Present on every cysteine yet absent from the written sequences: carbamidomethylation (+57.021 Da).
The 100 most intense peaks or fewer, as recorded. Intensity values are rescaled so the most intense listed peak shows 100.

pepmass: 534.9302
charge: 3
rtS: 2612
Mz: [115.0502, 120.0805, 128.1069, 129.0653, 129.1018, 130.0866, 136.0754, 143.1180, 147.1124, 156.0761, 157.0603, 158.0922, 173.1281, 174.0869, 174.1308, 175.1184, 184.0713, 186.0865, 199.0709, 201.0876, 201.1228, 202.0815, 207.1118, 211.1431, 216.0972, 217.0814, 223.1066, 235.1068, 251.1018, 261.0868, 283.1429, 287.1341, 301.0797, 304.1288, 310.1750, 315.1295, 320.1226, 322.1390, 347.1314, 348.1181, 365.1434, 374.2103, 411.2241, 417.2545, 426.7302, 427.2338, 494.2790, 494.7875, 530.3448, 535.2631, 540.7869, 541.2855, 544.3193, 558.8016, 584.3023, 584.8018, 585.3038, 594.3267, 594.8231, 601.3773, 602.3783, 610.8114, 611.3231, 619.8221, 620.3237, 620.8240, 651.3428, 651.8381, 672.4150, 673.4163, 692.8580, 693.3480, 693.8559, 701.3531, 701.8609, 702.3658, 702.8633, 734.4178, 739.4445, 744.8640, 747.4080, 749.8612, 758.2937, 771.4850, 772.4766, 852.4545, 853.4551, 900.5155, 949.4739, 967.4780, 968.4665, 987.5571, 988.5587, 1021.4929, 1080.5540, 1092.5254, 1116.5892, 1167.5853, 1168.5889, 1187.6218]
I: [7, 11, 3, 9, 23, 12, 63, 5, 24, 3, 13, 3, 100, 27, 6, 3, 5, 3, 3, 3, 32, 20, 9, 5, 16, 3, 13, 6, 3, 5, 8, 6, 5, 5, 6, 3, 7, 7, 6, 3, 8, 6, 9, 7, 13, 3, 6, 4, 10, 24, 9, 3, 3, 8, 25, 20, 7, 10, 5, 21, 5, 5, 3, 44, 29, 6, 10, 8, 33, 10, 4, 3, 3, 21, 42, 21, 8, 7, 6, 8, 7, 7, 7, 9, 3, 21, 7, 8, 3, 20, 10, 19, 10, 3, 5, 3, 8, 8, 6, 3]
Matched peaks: {"147.1124": "y1", "310.1750": "y2", "411.2241": "y3", "852.4545": "y7", "426.7302": "y7 2+", "967.4780": "y8", "1080.5540": "y9", "540.7869": "y9 2+", "1167.5853": "y10", "584.3023": "y10 2+", "619.8221": "y11 2+", "701.3531": "y12 2+", "744.8640": "y13 2+", "202.0815": "b2", "365.1434": "b3", "129.1018": "y1-H2O", "130.0866": "y1-NH3", "949.4739": "y8-H2O", "610.8114": "y11-H2O 2+", "184.0713": "b2-H2O", "347.1314": "b3-H2O", "348.1181": "b3-NH3", "174.0869": "a2", "304.1288": "internal-SYA-H2O", "322.1390": "internal-SYA", "136.0754": "immonium Y", "427.2338": "y7 2+ isotope", "541.2855": "y9 2+ isotope", "584.8018": "y10 2+ isotope", "585.3038": "y10 2+ 2nd isotope", "620.3237": "y11 2+ isotope", "620.8240": "y11 2+ 2nd isotope", "853.4551": "y7 isotope", "1168.5889": "y10 isotope"}
Assignment: NSYASIDGIRDTYK - 99%
Bonds covered: 10 of 13; Protein: Uncharacterized protein (100118179, A0A7M7G8H8); Protein positions: 219-232; Taxon: Nasonia vitripennis; Precursor neutral mass: 1601.769 Da; Residues whose order the peaks leave open: G8-D11
Further peaks fit a co-eluting peptide: SLTNAESEVAALNRK, charge 3, m/z 534.95; its peaks: b2 201.1228, y3 417.2545, y5 601.3773, y6 672.4150, y7 771.4850, y9 987.5571, y10 1116.5892

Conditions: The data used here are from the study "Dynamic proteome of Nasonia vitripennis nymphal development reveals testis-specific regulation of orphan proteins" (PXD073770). Taxon: Nasonia vitripennis. Proteins were cut into peptides with trypsin. Instrument | Q Exactive HF.